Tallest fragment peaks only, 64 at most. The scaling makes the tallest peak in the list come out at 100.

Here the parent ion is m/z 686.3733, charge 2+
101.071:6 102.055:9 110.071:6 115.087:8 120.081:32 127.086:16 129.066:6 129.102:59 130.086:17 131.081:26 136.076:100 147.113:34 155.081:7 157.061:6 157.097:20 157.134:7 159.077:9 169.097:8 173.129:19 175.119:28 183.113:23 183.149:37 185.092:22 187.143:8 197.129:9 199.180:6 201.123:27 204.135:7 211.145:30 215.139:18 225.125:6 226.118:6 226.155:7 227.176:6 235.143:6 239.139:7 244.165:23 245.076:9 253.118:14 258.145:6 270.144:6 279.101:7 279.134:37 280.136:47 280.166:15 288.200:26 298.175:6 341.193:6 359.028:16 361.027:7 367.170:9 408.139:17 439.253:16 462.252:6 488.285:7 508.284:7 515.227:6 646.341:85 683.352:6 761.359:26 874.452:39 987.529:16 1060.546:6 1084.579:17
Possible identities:
  LSSPLLDPSSVEK, probability 0.99
PTMs: none; Chemical formula: C60H102N14O22; Precursor error: +2.0 ppm; Share of listed intensity explained: 38%; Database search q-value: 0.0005; From protein: Uncharacterized protein (PTTT1_LOCUS7351, A0A8J9S3F7); Residues: 31-43; Organism: Phaeodactylum tricornutum; Precursor neutral mass: 1370.732 Da; Order not shown by the fragments: L1-S2, P8-S9, S10-E12
Peaks accounted for: y6 at 646.341 | y1-H2O at 129.102 | y8 at 874.452 | y1 at 147.113 | b2 at 201.123 | y7 at 761.359 | b2-H2O at 183.113 | a2 at 173.129 | y10 at 1084.579 | y1-NH3 at 130.086 | y9 at 987.529 | PLLD internal at 439.253 | SPL-H2O internal at 280.166 | immonium E at 102.055 | SPL internal at 298.175 | y2-H2O at 258.145 | y4 at 462.252 | b3-H2O at 270.144

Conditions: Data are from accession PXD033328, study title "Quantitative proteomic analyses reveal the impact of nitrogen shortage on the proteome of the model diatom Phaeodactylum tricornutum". The sample was taken from Phaeodactylum tricornutum. The sample: strain: Pt1 CCMP2561; material: cells; time: 7 days. Proteolysis: trypsin. The instrument in this experiment was Q Exactive HF; ions were fragmented by HCD.